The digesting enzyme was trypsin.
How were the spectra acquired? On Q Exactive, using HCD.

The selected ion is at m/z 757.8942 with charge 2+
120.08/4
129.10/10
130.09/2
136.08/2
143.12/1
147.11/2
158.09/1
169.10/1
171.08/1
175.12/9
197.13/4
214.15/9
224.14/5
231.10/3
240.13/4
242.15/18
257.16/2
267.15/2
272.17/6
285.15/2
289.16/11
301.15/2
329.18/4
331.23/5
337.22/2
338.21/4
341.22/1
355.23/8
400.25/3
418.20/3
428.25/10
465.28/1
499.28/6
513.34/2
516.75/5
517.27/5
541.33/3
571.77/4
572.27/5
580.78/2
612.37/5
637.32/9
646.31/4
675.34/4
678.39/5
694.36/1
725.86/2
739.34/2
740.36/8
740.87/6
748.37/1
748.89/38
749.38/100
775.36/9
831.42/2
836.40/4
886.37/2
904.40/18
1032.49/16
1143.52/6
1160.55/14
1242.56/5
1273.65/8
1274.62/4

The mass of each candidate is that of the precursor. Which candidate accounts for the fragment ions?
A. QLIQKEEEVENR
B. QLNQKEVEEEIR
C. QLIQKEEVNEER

A, namely QLIQKEEEVENR. Series b and y, matched ions: 15 for A, 5 for B and 12 for C.

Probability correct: 0.99
Interpreted peaks: p-NH3^2 = 749.38; p-H2O^2 = 748.89; y7 = 904.40; b2 = 242.15; y8 = 1032.49; y9 = 1160.55; y2 = 289.16; y1 = 175.12; y10^2 = 637.32; a2 = 214.15; y6 = 775.36; b3 = 355.23; y10 = 1273.65; y9-NH3 = 1143.52; internal IQKE = 499.28; b2-H2O = 224.14; y9-NH3^2 = 572.27; y8^2 = 516.75; y4 = 517.27; y9-H2O^2 = 571.77; y5 = 646.31; b3-NH3 = 338.21; y3 = 418.20; b3-H2O = 337.22; internal QK = 257.16; y9^2 = 580.78; b4-H2O = 465.28; y1-NH3 = 158.09